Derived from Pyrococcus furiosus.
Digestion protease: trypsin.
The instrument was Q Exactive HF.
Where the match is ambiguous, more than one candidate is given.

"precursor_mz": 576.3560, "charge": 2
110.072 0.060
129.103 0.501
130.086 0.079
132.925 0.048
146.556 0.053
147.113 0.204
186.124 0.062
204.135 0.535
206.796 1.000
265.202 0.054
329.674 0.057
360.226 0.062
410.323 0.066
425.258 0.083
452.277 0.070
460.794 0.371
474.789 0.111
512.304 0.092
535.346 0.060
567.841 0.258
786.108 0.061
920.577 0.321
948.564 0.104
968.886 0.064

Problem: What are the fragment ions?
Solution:
110.072,imm(H)
129.103,y1-H2O+
130.086,y1-NH3+
147.113,y1+
186.124,y2-H2O+
204.135,y2+
360.226,y4+
425.258,b8++
474.789,b9++
535.346,b4+
567.841,p-NH3++
920.577,a9+
948.564,b9+

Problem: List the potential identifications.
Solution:
  HRLKGLSGVGK (0.99)

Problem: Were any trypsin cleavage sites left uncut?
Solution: The count is 2, after R2 and K4.

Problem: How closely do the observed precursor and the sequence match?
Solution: The calculated m/z comes out at 576.3540, for an error of +3.4 ppm.

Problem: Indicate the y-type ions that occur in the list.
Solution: y1, y2 and y4.